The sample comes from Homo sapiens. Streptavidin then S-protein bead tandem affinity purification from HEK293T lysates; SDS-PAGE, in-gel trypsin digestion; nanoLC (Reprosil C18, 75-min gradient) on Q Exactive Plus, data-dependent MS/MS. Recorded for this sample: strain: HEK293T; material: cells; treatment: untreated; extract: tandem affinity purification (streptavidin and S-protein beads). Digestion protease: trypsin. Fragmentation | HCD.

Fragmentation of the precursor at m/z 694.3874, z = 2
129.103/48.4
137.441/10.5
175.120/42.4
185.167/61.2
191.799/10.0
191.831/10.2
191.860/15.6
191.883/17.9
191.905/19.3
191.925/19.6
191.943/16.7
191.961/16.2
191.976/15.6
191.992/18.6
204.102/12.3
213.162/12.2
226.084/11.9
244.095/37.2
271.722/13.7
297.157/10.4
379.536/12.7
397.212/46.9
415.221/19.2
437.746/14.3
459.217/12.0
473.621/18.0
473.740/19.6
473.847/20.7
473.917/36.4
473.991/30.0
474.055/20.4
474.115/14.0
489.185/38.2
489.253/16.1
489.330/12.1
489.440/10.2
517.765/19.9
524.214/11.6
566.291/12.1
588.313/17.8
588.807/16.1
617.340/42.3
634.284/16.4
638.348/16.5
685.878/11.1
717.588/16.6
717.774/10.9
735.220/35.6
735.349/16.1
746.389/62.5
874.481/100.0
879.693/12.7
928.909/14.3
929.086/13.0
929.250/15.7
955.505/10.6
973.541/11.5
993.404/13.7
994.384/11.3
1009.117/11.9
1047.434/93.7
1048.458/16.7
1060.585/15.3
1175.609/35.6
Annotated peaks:
175.120,y1
617.340,y6
746.389,y7
874.481,y8
437.746,y8 2+
973.541,y9
1060.585,y10
1175.609,y11
588.313,y11 2+
213.162,b2
415.221,b4
397.212,b4-H2O
185.167,a2
685.878,prec-NH3 2+
Proposed sequence: LVDSVKENAGTVR 99%
Elemental formula: C58H102N18O21; Matched intensity: 34%; Cleavages seen: 7 of 12; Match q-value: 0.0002; Residues whose order the peaks leave open: L1-V2, N8-V12